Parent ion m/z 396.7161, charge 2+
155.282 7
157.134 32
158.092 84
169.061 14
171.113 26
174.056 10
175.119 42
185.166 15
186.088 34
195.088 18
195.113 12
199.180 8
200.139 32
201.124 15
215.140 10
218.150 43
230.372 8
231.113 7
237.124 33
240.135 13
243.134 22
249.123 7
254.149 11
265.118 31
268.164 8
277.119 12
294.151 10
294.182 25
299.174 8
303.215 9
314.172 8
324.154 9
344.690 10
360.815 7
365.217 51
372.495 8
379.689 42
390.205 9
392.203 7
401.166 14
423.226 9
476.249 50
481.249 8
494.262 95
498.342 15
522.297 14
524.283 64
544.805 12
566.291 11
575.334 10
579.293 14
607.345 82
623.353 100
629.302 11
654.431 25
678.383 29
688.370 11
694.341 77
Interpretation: NAIEFAK (99%)
Modifications: none
Calculated monoisotopic mass: 791.4178 Da
Error: -0.1 ppm
Explained intensity: 40%
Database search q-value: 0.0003
Source protein: Radical SAM core domain-containing protein (aq_2060, O67843)
Position in protein: 40-46
Assigned peaks:
218.150 y2
365.217 y3
494.262 y4
607.345 y5
678.383 y6
186.088 b2
299.174 b3
200.139 y2-H2O
201.124 y2-NH3
476.249 y4-H2O
169.061 b2-NH3
629.302 b6-NH3
158.092 a2
314.172 internal AIE
390.205 internal IEF

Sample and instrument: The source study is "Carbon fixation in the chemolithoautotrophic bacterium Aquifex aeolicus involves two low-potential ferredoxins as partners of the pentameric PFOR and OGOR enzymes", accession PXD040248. Sample origin: Aquifex aeolicus. Sample details: strain: VF5; material: cells; medium: SME mineral medium with H2/CO2 and thiosulfate; time: late exponential phase; extract: soluble fraction. The protease used was trypsin. These are HCD spectra acquired on Q Exactive.